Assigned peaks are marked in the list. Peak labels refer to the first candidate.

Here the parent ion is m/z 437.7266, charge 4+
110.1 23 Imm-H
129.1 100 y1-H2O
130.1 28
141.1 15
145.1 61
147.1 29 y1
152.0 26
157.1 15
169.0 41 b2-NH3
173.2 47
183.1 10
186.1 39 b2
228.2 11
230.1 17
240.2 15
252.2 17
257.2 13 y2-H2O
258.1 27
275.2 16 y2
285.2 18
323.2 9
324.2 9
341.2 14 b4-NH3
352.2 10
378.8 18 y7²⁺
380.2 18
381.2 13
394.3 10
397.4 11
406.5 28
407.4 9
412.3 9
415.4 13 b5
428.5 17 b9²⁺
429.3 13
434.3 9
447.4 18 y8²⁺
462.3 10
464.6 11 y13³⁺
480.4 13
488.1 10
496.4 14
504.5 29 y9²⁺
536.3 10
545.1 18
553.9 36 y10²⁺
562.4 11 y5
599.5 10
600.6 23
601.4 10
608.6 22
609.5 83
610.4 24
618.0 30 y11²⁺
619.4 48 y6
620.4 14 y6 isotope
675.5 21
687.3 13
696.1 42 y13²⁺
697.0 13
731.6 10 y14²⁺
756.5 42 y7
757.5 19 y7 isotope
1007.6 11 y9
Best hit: GQTAGVQVNHHGSSLQK
Certainty: confident, 99%
Runners-up: n/a
Cleavages seen: 13 of 16; Source protein: Uncharacterized protein (TGME49_250820, A0A125YIE5); Position in protein: 146-162; Protein's organism: Toxoplasma gondii; Observed mass: 1746.877 Da

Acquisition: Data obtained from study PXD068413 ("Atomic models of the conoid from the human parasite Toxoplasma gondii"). Sample origin: Toxoplasma gondii. Digestion protease: trypsin. Instrument = Orbitrap Eclipse. Fragment masses are of low resolution, good to about 0.5 m/z.